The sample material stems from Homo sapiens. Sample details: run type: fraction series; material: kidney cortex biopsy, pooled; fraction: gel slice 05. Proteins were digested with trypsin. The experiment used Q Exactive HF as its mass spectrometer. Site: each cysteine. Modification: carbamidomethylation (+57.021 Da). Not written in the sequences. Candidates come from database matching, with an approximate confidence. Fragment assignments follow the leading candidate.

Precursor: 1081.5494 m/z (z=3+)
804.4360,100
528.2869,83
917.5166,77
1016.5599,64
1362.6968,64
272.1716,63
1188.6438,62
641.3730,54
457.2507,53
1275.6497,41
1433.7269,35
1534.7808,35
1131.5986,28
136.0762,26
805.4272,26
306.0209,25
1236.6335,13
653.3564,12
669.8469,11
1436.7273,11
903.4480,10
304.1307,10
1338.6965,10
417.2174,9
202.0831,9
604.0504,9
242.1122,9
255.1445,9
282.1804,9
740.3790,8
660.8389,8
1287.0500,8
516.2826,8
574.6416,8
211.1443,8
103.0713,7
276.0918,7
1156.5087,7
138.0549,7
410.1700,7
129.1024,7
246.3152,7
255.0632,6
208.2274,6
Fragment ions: 272.1716 is y2+ | 457.2507 is y4+ | 528.2869 is y5+ | 641.3730 is y6+ | 804.4360 is y7+ | 917.5166 is y8+ | 1131.5986 is y10+ | 1188.6438 is y11+ | 1275.6497 is y12+ | 1362.6968 is y13+ | 1433.7269 is y14+ | 1534.7808 is y15+ | 653.3564 is b6+ | 740.3790 is b7+ | 903.4480 is b8+ | 1016.5599 is b9+ | 1236.6335 is b11+ | 1436.7273 is b13+ | 255.1445 is y2-NH3+ | 660.8389 is b12-NH3++ | 202.0831 is internal-NS | 211.1443 is internal-PL | 282.1804 is internal-PLA | 136.0762 is immonium Y
Call: KNEPLASYLGYTVNSATASSGDVLYIAGQPR
Probability: 0.99
Other contenders: none close
Modifications: none | Mass error: +0.3 ppm | Share of listed intensity explained: 82% | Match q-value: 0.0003 | Protein: Integrin alpha-1 (ITGA1, P56199) | Residues: 428-458 | Observed mass: 3241.626 Da | Stretches of unproven order: K1-A6, G10-Y11, T12-V13, N14-A16, D22-V23, G28-Q29, P30-R31